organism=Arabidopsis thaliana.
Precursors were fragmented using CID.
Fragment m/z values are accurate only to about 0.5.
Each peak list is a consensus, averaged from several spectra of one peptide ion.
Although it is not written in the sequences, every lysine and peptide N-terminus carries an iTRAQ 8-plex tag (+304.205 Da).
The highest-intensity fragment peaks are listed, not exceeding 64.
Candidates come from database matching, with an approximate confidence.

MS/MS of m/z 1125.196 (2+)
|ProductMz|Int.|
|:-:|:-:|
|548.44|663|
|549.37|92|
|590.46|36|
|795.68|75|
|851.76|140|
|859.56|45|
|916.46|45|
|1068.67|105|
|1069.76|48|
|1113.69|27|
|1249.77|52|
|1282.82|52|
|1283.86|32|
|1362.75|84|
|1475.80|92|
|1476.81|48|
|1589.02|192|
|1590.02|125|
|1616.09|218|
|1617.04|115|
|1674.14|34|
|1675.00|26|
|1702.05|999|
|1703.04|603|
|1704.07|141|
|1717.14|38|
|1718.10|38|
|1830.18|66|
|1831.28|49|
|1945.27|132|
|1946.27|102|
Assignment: DITPQGPVHILLIPK
ID confidence: near certain
Lower-ranked matches: nothing close
Mods: only the fixed ones; Formula: C91[13C]14H177N25[15N]2O26; Calculated monoisotopic mass: 2248.3768 Da; Bonds covered: 10 of 14; Protein: Adenylylsulfatase HINT1 (HINT1, Q8GUN2); Species: Arabidopsis thaliana
Matched peaks:
y2 548.44
y2 isotope 549.37
b13++ 851.76
b5 859.56
b6 916.46
b9 1249.77
b10 1362.75
b11 1475.80
b11 isotope 1476.81
b12 1589.02
b12 isotope 1590.02
y12 1616.09
y12 isotope 1617.04
a13 1674.14
b13 1702.05
b13 isotope 1703.04
y13 1717.14
y13 isotope 1718.10
y14 1830.18
y14 isotope 1831.28